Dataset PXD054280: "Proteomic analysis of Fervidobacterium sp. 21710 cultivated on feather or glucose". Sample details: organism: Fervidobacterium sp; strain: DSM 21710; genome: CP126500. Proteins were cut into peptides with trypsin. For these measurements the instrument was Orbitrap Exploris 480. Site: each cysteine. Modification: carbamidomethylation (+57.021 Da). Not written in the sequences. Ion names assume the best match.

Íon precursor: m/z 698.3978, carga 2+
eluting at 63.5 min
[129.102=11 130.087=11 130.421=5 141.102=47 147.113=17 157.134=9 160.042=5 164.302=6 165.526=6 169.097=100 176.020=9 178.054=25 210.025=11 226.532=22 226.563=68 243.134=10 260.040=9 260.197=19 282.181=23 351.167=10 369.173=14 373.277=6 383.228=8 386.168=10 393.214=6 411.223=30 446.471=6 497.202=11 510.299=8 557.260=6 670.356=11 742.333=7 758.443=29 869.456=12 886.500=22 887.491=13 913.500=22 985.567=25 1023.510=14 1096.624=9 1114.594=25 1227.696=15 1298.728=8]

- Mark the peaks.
  147.113 → y1
260.197 → y2
373.277 → y3
758.443 → y7
886.500 → y8
985.567 → y9
1227.696 → y11
1298.728 → y12
169.097 → b2
282.181 → b3
411.223 → b4
510.299 → b5
1023.510 → b10
129.102 → y1-H2O
130.087 → y1-NH3
393.214 → b4-H2O
141.102 → a2
383.228 → a4
243.134 → int IE
386.168 → int GDNV

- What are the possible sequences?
  PAIEVQGDNVIIK
ID confidence: confident

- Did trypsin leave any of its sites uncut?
  No missed cleavages.

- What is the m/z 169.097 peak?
  For m/z 169.097, the assignment is b2: the first 2 residues (PA), charge 1+.

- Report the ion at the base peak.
  For m/z 169.097, the assignment is b2: the first 2 residues (PA), charge 1+.